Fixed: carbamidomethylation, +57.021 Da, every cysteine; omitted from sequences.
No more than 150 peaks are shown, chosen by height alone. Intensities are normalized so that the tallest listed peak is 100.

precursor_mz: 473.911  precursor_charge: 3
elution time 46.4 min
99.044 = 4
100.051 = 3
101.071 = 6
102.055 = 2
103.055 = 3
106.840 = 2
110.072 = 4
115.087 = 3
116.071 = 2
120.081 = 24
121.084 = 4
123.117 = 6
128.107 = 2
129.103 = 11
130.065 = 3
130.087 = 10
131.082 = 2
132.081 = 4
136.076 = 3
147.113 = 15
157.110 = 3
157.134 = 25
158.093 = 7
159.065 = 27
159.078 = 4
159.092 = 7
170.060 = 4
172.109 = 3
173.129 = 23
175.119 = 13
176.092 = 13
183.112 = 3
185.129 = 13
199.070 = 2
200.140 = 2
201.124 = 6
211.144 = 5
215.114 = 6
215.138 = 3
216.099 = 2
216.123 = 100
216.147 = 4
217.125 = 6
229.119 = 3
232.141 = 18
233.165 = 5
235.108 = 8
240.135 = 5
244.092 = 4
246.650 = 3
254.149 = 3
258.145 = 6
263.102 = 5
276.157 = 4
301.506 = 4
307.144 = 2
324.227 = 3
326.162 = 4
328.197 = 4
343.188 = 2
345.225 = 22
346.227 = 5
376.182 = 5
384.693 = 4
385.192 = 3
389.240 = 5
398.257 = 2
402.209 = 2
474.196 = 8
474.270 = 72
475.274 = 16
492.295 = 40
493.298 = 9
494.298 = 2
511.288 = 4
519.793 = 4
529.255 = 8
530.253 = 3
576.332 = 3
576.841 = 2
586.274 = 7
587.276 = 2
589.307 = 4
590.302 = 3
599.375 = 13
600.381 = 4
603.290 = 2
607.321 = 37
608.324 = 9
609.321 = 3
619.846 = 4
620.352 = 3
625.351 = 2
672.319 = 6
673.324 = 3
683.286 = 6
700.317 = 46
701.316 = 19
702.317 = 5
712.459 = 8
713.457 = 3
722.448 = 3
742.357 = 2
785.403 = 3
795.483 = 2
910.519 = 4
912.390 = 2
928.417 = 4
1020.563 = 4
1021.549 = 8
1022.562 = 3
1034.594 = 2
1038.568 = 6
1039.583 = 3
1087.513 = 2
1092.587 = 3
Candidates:
  WRADGNIDFLGR (99%)
Modifications: none | Calculated mass: 1418.7055 Da | Explained intensity: 35%
Peak annotations:
120.081 → imm(F)
121.084 → imm(F) M+1
157.110 → y1-H2O
158.093 → y1-NH3
159.092 → imm(W)
175.119 → y1
215.114 → y2-NH3
232.141 → y2
244.092 → internal-ADG
246.650 → y4 2+
326.162 → b2-NH3
328.197 → y3-NH3
343.188 → b2
345.225 → y3
346.227 → y3 M+1
492.295 → y4
493.298 → y4 M+1
494.298 → y4 M+2
529.255 → b4
530.253 → b4 M+1
586.274 → b5
587.276 → b5 M+1
589.307 → y5-H2O
607.321 → y5
608.324 → y5 M+1
672.319 → a6
673.324 → a6 M+1
683.286 → b6-NH3
700.317 → b6
701.316 → b6 M+1
702.317 → b6 M+2

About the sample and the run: Sample source (organism): Streptomyces peucetius subsp. caesius. Digested with trypsin. MS instrument: Q Exactive HF | fragmentation: HCD.